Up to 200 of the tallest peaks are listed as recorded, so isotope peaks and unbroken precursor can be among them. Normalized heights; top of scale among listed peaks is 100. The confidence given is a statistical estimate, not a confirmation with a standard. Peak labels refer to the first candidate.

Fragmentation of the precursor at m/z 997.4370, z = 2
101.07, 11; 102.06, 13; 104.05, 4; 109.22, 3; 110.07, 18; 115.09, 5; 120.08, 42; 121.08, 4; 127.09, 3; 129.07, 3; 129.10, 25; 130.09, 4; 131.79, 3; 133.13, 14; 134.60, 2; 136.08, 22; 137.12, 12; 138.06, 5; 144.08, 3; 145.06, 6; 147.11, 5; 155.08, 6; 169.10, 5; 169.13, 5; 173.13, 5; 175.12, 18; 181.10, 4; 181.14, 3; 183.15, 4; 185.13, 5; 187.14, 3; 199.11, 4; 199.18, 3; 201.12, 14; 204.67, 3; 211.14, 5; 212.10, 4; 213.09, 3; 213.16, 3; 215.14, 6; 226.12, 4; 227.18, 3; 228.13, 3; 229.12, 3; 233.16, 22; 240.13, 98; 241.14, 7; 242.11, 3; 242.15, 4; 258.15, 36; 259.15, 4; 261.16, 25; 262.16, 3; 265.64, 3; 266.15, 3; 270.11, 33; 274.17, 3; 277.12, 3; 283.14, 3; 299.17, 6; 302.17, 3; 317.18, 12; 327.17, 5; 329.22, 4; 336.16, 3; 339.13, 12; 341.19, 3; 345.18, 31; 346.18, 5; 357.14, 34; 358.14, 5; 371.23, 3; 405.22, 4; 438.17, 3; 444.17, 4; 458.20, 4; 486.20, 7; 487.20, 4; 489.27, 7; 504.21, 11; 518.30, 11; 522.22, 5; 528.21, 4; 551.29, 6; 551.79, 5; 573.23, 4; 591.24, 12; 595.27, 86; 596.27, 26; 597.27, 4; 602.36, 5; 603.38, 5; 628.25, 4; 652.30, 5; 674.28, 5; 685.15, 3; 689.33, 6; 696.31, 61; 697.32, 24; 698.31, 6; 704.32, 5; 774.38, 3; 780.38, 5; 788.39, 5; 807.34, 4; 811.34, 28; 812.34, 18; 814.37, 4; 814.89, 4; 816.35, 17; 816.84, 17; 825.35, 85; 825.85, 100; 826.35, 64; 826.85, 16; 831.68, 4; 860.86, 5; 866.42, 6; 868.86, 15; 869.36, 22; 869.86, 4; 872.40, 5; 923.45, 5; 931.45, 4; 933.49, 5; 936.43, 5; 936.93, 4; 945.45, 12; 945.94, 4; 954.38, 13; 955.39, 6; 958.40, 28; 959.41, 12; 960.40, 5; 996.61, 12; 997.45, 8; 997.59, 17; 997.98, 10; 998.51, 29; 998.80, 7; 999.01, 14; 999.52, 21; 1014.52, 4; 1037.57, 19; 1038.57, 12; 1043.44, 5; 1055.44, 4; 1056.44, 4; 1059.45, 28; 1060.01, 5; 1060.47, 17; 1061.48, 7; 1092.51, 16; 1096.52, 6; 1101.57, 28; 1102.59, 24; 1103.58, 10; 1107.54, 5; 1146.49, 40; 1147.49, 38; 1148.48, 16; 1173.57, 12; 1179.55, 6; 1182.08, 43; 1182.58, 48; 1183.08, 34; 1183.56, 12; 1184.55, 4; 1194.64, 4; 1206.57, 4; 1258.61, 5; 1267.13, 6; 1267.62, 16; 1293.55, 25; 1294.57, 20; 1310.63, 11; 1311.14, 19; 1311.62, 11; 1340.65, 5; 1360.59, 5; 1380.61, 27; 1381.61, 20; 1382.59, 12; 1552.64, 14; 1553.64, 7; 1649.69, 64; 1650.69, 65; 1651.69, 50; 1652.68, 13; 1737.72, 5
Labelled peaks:
175.12 y_1
595.27 y_4
696.31 y_5
811.34 y_6
958.40 y_7
1059.45 y_8
1146.49 y_9
1293.55 y_10
1552.64 y_13
1649.69 y_14
825.35 y_14 2+
868.86 y_15 2+
145.06 b_1
258.15 b_2
345.18 b_3
816.35 y_14-H2O 2+
816.84 y_14-NH3 2+
240.13 b_2-H2O
327.17 b_3-H2O
317.18 a_3
127.09 int(PG-CO)
155.08 int(PG)
173.13 int(LS-CO)
181.10 int(TP-H2O)
199.11 int(TP)
201.12 int(LS)
242.11 int(SPG)
270.11 int(PGD)
336.16 int(FST)
357.14 int(SPGD)
504.21 int(PGDSF)
591.24 int(PGDSFS)
120.08 imm F
136.08 imm Y
121.08 imm F 13C
241.14 b_2-H2O 13C
259.15 b_2 13C
346.18 b_3 13C
358.14 int(SPGD) 13C
596.27 y_4 13C
597.27 y_4 13C2
697.32 y_5 13C
812.34 y_6 13C
825.85 y_14 2+ 13C
826.35 y_14 2+ 13C2
826.85 y_14 2+ 13C3
869.36 y_15 2+ 13C
869.86 y_15 2+ 13C2
959.41 y_7 13C
1147.49 y_9 13C
1553.64 y_13 13C
1650.69 y_14 13C
1651.69 y_14 13C2
Call: [Carbamyl]-TLSPGDSFSTFDTPYC[Carbamidomethyl]R
Estimated probability: 99%
Molecular formula: C86H124N22O31S
Cleavages seen: 12 of 16
Species: Homo sapiens
Neutral mass: 1992.859 Da
Order not fixed by the main ion series: G5-S7, P14-C16

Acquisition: Sample origin: Homo sapiens. Recorded for this sample: extract: whole proteome; method: triplex SILAC (light/medium/heavy), basic reversed-phase fractionation, Q Exactive; silac mix: light DMSO, medium lenalidomide 1 uM, heavy lenalidomide 10 uM; fraction: 05. The enzyme used for digestion was trypsin. Fragmentation: HCD.